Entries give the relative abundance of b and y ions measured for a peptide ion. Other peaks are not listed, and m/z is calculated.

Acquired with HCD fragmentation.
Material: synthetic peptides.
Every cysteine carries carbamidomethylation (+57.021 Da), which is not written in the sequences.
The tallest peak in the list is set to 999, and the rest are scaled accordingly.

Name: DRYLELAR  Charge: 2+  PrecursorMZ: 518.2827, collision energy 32
```
175.119 ... 215 (y1)
246.156 ... 25 (y2)
272.135 ... 56 (b2)
339.166 ... 7 (b5++)
359.240 ... 133 (y3)
382.719 ... 3 (y6++)
395.708 ... 3 (b6++)
435.199 ... 11 (b3)
460.769 ... 999 (y7++)
488.283 ... 118 (y4)
548.283 ... 29 (b4)
601.367 ... 130 (y5)
677.325 ... 180 (b5)
764.430 ... 231 (y6)
790.409 ... 111 (b6)
861.446 ... 137 (b7)
```

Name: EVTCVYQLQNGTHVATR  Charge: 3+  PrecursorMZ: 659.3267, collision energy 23
```
175.119 ... 6 (y1)
229.118 ... 103 (b2)
276.167 ... 4 (y2)
292.169 ... 5 (y5++)
330.166 ... 30 (b3)
347.204 ... 25 (y3)
371.204 ... 20 (y7++)
428.225 ... 56 (y8++)
446.272 ... 14 (y4)
490.197 ... 32 (b4)
492.254 ... 93 (y9++)
548.797 ... 196 (y10++)
589.265 ... 45 (b5)
612.826 ... 241 (y11++)
684.379 ... 4 (y6)
694.357 ... 999 (y12++)
741.400 ... 19 (y7)
743.892 ... 329 (y13++)
752.328 ... 6 (b6)
815.388 ... 20 (b14++)
823.907 ... 275 (y14++)
855.443 ... 31 (y8)
874.431 ... 471 (y15++)
880.387 ... 6 (b7)
983.502 ... 23 (y9)
993.471 ... 5 (b8)
1096.586 ... 22 (y10)
```

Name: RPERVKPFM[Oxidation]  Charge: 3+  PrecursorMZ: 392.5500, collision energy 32
```
166.053 ... 834 (y1)
254.161 ... 171 (b2)
270.156 ... 342 (b4++)
313.122 ... 120 (y2)
319.690 ... 79 (b5++)
383.204 ... 176 (b3)
383.738 ... 999 (b6++)
397.223 ... 37 (y6++)
410.174 ... 80 (y3)
432.264 ... 194 (b7++)
505.798 ... 498 (b8++)
510.271 ... 60 (y8++)
538.269 ... 36 (y4)
638.373 ... 116 (b5)
```

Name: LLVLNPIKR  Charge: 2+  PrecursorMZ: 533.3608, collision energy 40
```
175.119 ... 427 (y1)
227.175 ... 999 (b2)
257.179 ... 58 (y4++)
303.214 ... 74 (y2)
314.200 ... 48 (y5++)
326.244 ... 153 (b3)
370.742 ... 36 (y6++)
416.298 ... 41 (y3)
420.277 ... 36 (y7++)
476.819 ... 24 (y8++)
513.351 ... 733 (y4)
627.394 ... 602 (y5)
740.478 ... 870 (y6)
839.546 ... 885 (y7)
952.630 ... 125 (y8)
```

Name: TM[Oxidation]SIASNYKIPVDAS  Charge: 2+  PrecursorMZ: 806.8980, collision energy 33
```
106.050 ... 40 (y1)
177.087 ... 90 (y2)
249.090 ... 999 (b2)
292.114 ... 71 (y3)
336.122 ... 658 (b3)
449.206 ... 123 (b4)
488.235 ... 996 (y5)
520.244 ... 69 (b5)
563.284 ... 25 (b10++)
601.319 ... 194 (y6)
611.810 ... 23 (b11++)
661.345 ... 23 (b12++)
721.319 ... 38 (b7)
729.414 ... 113 (y7)
884.382 ... 117 (b8)
892.477 ... 67 (y8)
1006.520 ... 44 (y9)
1012.477 ... 61 (b9)
1093.552 ... 80 (y10)
1125.561 ... 228 (b10)
1164.589 ... 124 (y11)
1277.674 ... 24 (y12)
1321.682 ... 30 (b12)
1364.706 ... 75 (y13)
```

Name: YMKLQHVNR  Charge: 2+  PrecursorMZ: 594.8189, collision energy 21
```
175.119 ... 114 (y1)
289.162 ... 214 (y2)
295.111 ... 192 (b2)
388.230 ... 134 (y3)
423.206 ... 157 (b3)
447.767 ... 999 (y7++)
513.287 ... 239 (y8++)
525.289 ... 320 (y4)
536.290 ... 322 (b4)
653.348 ... 505 (y5)
664.349 ... 190 (b5)
766.432 ... 575 (y6)
801.408 ... 127 (b6)
894.527 ... 410 (y7)
900.476 ... 134 (b7)
```

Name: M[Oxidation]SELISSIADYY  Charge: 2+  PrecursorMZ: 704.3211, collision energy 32
```
182.081 ... 908 (y1)
235.075 ... 354 (b2)
345.145 ... 460 (y2)
364.117 ... 585 (b3)
477.201 ... 999 (b4)
590.285 ... 484 (b5)
677.317 ... 180 (b6)
764.349 ... 359 (b7)
1063.498 ... 256 (b10)
```

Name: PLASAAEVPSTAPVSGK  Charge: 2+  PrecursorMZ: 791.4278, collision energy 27
```
147.113 ... 36 (y1)
204.134 ... 41 (y2)
211.144 ... 217 (b2)
282.181 ... 245 (b3)
291.166 ... 73 (y3)
369.213 ... 148 (b4)
422.232 ... 103 (y9++)
440.250 ... 113 (b5)
487.287 ... 364 (y5)
511.287 ... 111 (b6)
558.325 ... 77 (y6)
640.330 ... 319 (b7)
659.372 ... 29 (y7)
686.359 ... 18 (y15++)
739.398 ... 352 (b8)
746.404 ... 40 (y8)
836.451 ... 17 (b9)
843.457 ... 999 (y9)
942.525 ... 222 (y10)
1071.568 ... 158 (y11)
1095.568 ... 34 (b12)
1142.605 ... 230 (y12)
1213.642 ... 90 (y13)
1300.674 ... 109 (y14)
1371.711 ... 119 (y15)
```

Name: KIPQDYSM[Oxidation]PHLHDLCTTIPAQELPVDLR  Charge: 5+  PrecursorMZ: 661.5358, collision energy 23
```
175.119 ... 11 (y1)
242.186 ... 21 (b2)
288.203 ... 131 (y2)
300.179 ... 335 (y5++)
356.721 ... 52 (y6++)
403.230 ... 25 (y3)
485.272 ... 14 (y8++)
502.298 ... 34 (y4)
526.917 ... 4 (b13+++)
564.612 ... 5 (b14+++)
569.317 ... 40 (y10++)
582.325 ... 15 (b5)
599.351 ... 999 (y5)
617.955 ... 16 (b15+++)
625.859 ... 6 (y11++)
651.638 ... 19 (b16+++)
685.320 ... 70 (b17+++)
712.435 ... 71 (y6)
723.015 ... 64 (b18+++)
755.366 ... 23 (b19+++)
779.045 ... 37 (b20+++)
789.872 ... 6 (b13++)
821.731 ... 36 (b21+++)
841.478 ... 73 (y7)
846.414 ... 9 (b14++)
864.746 ... 90 (b22+++)
926.429 ... 7 (b15++)
969.536 ... 7 (y8)
976.953 ... 8 (b16++)
1027.477 ... 41 (b17++)
1076.508 ... 25 (b9)
1084.019 ... 230 (b18++)
1137.626 ... 6 (y10)
1168.064 ... 13 (b20++)
```

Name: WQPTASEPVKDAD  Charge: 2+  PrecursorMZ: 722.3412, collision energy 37
```
134.045 ... 79 (y1)
205.082 ... 21 (y2)
315.145 ... 348 (b2)
448.204 ... 605 (y4)
547.272 ... 50 (y5)
565.272 ... 41 (y11++)
620.304 ... 55 (b11++)
644.325 ... 999 (y6)
773.368 ... 61 (y7)
860.400 ... 106 (y8)
931.437 ... 144 (y9)
1032.484 ... 114 (y10)
1129.537 ... 542 (y11)
```

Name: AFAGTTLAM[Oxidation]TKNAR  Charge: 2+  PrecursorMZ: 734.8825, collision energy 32
```
175.119 ... 202 (y1)
219.113 ... 990 (b2)
246.156 ... 116 (y2)
290.150 ... 256 (b3)
347.171 ... 143 (b4)
360.199 ... 284 (y3)
404.211 ... 98 (y7++)
448.219 ... 92 (b5)
460.753 ... 112 (y8++)
488.294 ... 193 (y4)
511.277 ... 294 (y9++)
561.800 ... 232 (y10++)
589.342 ... 347 (y5)
590.311 ... 617 (y11++)
625.830 ... 930 (y12++)
662.351 ... 61 (b7)
699.364 ... 272 (y13++)
733.388 ... 41 (b8)
736.377 ... 393 (y6)
807.414 ... 999 (y7)
920.498 ... 565 (y8)
1021.546 ... 663 (y9)
1122.594 ... 213 (y10)
1179.615 ... 395 (y11)
1250.652 ... 386 (y12)
```

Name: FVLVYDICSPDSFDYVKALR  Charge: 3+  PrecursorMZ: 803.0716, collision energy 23
```
175.119 ... 123 (y1)
247.144 ... 825 (b2)
288.203 ... 43 (y2)
359.240 ... 42 (y3)
360.228 ... 847 (b3)
459.297 ... 348 (b4)
622.360 ... 66 (b5)
655.841 ... 164 (y11++)
699.357 ... 244 (y12++)
737.387 ... 126 (b6)
779.372 ... 588 (y13++)
835.914 ... 252 (y14++)
850.471 ... 92 (b7)
893.427 ... 448 (y15++)
974.959 ... 999 (y16++)
1024.493 ... 426 (y17++)
1024.987 ... 485 (b17++)
1081.035 ... 397 (y18++)
1098.594 ... 82 (y9)
1310.674 ... 102 (y11)
```

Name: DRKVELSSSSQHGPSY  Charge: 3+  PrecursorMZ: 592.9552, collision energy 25
```
182.081 ... 805 (y1)
250.153 ... 83 (b4++)
269.113 ... 210 (y2)
272.135 ... 99 (b2)
314.674 ... 158 (b5++)
366.166 ... 451 (y3)
371.216 ... 994 (b6++)
414.732 ... 532 (b7++)
423.187 ... 509 (y4)
431.688 ... 119 (y8++)
458.248 ... 226 (b8++)
475.204 ... 237 (y9++)
499.299 ... 127 (b4)
501.764 ... 290 (b9++)
518.720 ... 189 (y10++)
560.246 ... 374 (y5)
609.310 ... 160 (b11++)
628.341 ... 324 (b5)
677.839 ... 812 (b12++)
706.350 ... 999 (b13++)
741.425 ... 309 (b6)
775.337 ... 629 (y7)
798.392 ... 808 (b15++)
828.457 ... 160 (b7)
862.369 ... 629 (y8)
949.401 ... 843 (y9)
1036.433 ... 671 (y10)
```